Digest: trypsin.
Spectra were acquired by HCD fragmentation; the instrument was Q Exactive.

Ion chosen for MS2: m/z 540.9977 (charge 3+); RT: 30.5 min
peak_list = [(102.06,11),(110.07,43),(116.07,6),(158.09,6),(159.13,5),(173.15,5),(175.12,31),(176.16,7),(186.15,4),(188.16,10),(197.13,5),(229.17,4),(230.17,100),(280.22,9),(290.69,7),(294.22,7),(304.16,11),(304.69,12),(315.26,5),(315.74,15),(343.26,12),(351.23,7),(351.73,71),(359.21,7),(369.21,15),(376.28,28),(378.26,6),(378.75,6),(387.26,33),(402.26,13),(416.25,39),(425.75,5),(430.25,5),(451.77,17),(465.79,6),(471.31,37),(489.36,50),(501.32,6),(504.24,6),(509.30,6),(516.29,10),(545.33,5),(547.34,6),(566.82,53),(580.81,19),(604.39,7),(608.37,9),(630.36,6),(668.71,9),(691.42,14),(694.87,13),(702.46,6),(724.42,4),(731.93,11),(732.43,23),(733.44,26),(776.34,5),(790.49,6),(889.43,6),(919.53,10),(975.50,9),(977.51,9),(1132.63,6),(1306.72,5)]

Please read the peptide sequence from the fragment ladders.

The neutral mass of the precursor (m/z 540.9977, 3+) is 1619.971 Da.

Beginning at water plus a proton (19.018), read the y ions from the C-terminus:
y1 376.28: +357.26 = K(+229.16)
y2 489.36: +113.08 = L/I
y3 604.39: +115.03 = D
y4 691.42: +87.03 = S
y5 790.49: +99.07 = V
y6 919.53: +129.04 = E
Last y ion to whole peptide (MH+): 701.45 = a gap that may be D + K(+229.16), after taking off the terminal +229.16 (this step gives no order)

b ladder (N-terminus first), start = proton (1.007):
b2 702.46: +701.45 = a gap that may be D + K(+229.16), after taking off the terminal +229.16 (this step gives no order)
b? 1132.63: +430.17 = a gap (residues unknown)
Spacing between the final b ion and MH+ minus water: 470.34 = a gap that may be K(+229.16) + L/I (this step gives no order)

So far the sequence reads [gap 701.45]EVSDLK[TMT6plex], with masses in place of the unread parts. I and L are not distinguished.

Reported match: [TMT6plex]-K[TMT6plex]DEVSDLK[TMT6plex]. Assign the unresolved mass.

The gap of 701.45 is [TMT6plex]-K[TMT6plex]D, calculated 701.448.
Its calculated mass is 1619.970 Da, and the precursor gives 1619.971.

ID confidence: 99%
Peak assignments:
* 376.28 = y1
* 489.36 = y2
* 604.39 = y3
* 691.42 = y4
* 790.49 = y5
* 919.53 = y6
* 294.22 = b1^2+
* 702.46 = b2
* 351.73 = b2^2+
* 416.25 = b3^2+
* 465.79 = b4^2+
* 509.30 = b5^2+
* 1132.63 = b6
* 566.82 = b6^2+
* 102.06 = immonium E
* 230.17 = intact tag